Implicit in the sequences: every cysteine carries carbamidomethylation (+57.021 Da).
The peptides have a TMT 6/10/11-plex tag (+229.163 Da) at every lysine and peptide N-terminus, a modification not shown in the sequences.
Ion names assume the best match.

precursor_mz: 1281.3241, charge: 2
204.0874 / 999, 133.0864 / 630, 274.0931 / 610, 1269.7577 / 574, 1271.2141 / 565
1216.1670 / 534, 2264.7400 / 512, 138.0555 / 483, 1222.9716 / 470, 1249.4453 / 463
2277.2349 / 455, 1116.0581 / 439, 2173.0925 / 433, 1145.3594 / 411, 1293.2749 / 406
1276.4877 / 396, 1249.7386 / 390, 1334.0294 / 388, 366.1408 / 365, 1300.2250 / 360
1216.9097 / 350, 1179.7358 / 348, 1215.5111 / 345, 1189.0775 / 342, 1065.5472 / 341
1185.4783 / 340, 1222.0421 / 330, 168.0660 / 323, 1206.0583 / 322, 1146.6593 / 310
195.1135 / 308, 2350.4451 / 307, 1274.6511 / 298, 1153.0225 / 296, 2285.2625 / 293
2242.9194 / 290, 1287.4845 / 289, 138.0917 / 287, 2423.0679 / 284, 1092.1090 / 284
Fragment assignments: no assignments
Best hit: SGPTVTKVVTVVTTKK
Confidence: 0.60
Runners-up: none

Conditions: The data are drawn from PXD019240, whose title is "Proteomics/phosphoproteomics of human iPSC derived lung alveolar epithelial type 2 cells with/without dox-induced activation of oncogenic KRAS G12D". Species sampled: Homo sapiens. Sample conditions: strain: iPSC line with NKX2-1 GFP and SFTPC tdTomato reporters; material: iPSC-derived alveolar epithelial type 2 cells; genotype: doxycycline-inducible KRAS G12D in AAVS1; extract: whole proteome; tmt mix: doxycycline vs vehicle. Proteolysis: trypsin. Measured on Q Exactive HF-X. The peak lists were processed by MaxQuant, which moves fragments of known charge to their 1+ m/z.